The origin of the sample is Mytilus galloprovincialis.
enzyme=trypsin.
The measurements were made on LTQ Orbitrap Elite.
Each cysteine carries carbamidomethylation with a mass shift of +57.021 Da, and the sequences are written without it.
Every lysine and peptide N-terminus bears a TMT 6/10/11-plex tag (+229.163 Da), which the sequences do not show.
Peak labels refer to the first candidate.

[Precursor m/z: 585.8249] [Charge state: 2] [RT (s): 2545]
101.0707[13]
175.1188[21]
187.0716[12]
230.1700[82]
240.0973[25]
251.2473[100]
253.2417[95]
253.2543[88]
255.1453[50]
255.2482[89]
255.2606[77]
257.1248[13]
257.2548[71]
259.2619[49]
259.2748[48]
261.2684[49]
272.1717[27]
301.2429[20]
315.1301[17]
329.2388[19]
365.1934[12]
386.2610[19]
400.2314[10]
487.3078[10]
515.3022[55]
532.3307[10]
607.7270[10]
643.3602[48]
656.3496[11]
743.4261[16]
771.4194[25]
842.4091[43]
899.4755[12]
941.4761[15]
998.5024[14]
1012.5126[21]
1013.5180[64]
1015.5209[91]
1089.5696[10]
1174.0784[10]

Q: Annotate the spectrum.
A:
y1 +R 175.1188
y2 +P 272.1717
y3 +Q 400.2314
y5 +QQ 656.3496
y7 +GE 842.4091
b1 +V 329.2388
b2 +G 386.2610
b3 +E 515.3022
b4 +Q 643.3602
b5 +Q 771.4194
b6 +Q 899.4755
y2-NH3 255.1453
a1 301.2429
a3 487.3078
a5 743.4261
GEQ internal 315.1301
Q immonium 101.0707
cleaved tag 230.1700

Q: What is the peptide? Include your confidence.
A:
* VGEQQQPR (confidence 0.99)